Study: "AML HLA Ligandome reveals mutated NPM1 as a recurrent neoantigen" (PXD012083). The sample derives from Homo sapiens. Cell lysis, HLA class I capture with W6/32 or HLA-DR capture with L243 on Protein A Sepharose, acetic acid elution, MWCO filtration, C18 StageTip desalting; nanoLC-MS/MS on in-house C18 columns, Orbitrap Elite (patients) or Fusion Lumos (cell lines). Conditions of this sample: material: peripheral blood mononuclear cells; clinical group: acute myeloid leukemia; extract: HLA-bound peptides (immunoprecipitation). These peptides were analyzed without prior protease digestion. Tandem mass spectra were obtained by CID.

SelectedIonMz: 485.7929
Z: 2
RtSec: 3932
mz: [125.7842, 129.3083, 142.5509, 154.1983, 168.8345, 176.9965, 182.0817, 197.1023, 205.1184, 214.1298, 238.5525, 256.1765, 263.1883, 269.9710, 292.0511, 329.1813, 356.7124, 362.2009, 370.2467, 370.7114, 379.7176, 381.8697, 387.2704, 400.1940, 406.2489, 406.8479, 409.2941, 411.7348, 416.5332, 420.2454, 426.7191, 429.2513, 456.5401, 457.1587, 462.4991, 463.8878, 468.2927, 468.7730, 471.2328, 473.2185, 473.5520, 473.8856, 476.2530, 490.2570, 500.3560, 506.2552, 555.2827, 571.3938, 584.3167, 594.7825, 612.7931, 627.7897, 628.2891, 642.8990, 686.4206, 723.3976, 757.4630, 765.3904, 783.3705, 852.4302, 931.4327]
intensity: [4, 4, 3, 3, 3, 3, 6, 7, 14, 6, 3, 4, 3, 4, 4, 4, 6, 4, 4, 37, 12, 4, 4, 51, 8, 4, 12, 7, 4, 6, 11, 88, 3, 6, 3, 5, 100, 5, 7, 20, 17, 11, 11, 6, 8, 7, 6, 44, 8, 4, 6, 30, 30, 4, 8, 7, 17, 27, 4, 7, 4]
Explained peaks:
| m/z | ion |
|---|---|
| 387.2704 | y3 +RVL |
| 500.3560 | y4 +L |
| 571.3938 | y5 +A |
| 686.4206 | y6 +D |
| 757.4630 | y7 +A |
| 214.1298 | b2 +GR |
| 400.1940 | b4 +AD |
| 471.2328 | b5 +A |
| 584.3167 | b6 +L |
| 370.7114 | b7^2+ +R |
| 420.2454 | b8^2+ +V |
| 370.2467 | y3-NH3 |
| 197.1023 | b2-NH3 |
| 723.3976 | b7-NH3 |
| 362.2009 | b7-NH3^2+ |
| 411.7348 | b8-NH3^2+ |
Peptide: GRADALRVL [99%]
Intensity explained: 30%; Backbone bonds with an ion: 7 of 8; Protein match: IGF-like family receptor 1 (IGFLR1, Q9H665); Location: 336-344; Organism: Homo sapiens; Residues the ladder does not order: G1-R2